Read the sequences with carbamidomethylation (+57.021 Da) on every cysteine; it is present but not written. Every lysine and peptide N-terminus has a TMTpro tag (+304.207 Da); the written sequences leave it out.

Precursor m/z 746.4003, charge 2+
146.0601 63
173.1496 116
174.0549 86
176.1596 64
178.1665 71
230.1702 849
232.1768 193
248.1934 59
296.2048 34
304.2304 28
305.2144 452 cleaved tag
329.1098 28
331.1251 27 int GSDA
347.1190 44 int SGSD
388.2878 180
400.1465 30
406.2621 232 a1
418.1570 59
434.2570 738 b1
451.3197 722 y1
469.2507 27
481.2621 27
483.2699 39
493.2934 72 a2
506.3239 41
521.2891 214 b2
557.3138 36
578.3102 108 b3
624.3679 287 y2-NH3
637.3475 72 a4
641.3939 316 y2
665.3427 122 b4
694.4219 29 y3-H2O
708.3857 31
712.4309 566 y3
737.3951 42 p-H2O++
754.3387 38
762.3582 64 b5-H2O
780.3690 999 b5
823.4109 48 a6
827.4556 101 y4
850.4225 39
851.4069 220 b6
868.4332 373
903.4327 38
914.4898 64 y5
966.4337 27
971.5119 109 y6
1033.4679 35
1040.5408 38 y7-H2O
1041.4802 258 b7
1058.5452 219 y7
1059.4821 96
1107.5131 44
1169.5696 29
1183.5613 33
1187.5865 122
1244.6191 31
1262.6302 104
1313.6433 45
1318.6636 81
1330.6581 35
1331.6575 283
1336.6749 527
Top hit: ESGSDAW(kyn)K
Estimated confidence: highly likely, 90%
Modified residues: oxidation to kynurenine on W7
Chemical formula: C52[13C]14H104N12[15N]4O22
Monoisotopic mass: 1490.7862 Da
Precursor mass error: -0.1 ppm
Explained intensity: 60%
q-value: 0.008
Species: Homo sapiens
Observed mass: 1490.786 Da

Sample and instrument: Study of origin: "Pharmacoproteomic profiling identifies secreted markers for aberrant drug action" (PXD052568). The sample derives from Homo sapiens. The study profiled the effects of 46 drugs and 8 tool compounds with different levels of liver-injury concern on the secretome of HepaRG hepatocyte-like cells, using TMT-based proteomics. Intracellular thermal proteome profiling was used to link dysregulated mechanisms to extracellular markers. Sample details: strain: HepaRG. Proteolytic enzyme: trypsin.